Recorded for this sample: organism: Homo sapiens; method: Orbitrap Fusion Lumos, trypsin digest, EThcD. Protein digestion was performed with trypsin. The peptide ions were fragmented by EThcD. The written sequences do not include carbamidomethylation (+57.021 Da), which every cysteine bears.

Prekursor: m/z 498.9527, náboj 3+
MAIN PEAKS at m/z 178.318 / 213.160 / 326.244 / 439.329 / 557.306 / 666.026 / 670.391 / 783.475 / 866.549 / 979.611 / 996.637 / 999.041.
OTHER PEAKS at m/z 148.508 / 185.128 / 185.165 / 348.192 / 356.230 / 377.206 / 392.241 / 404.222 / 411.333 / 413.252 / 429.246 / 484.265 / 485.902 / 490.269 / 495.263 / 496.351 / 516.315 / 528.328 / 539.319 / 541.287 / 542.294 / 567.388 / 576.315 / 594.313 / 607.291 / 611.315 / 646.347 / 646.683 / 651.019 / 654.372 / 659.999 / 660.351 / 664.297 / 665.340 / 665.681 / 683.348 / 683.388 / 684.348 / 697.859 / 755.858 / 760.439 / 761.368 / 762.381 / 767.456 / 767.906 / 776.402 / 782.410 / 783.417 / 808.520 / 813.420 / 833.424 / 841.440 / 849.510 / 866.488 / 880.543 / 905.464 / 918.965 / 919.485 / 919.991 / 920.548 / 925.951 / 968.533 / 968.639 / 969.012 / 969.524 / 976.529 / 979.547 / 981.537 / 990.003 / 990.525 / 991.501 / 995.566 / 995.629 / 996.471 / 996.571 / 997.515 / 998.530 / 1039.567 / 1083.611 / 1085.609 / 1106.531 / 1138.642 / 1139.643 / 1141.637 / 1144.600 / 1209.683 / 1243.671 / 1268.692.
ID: IPQGYALHAAVAVGK
Estimated confidence: 90%
Molecular formula: C69H111N19O18 | Mass error: +0.5 ppm | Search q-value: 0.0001 | Measured neutral mass: 1493.836 Da | Residues whose order the peaks leave open: I1-P2, H8-A9, V13-G14
Peaks accounted for: 528.33 -> z6; 849.51 -> z9; 920.55 -> z10; 1083.61 -> z11; 1268.69 -> z13; 356.23 -> c3; 413.25 -> c4; 576.32 -> c5; 760.44 -> c7; 968.53 -> c9; 1039.57 -> c10; 1138.64 -> c11; 1209.68 -> c12; 683.39 -> c14^2+; 1141.64 -> z12+1; 646.35 -> c6-1; 1139.64 -> c11 isotope
Another precursor seems to contribute: VILLGAPGAGK, charge 2, m/z 498.32; its peaks: 213.16 -> b2; 326.24 -> b3; 429.25 -> y5; 439.33 -> b4; 496.35 -> b5; 557.31 -> y7; 567.39 -> b6; 670.39 -> y8; 783.48 -> y9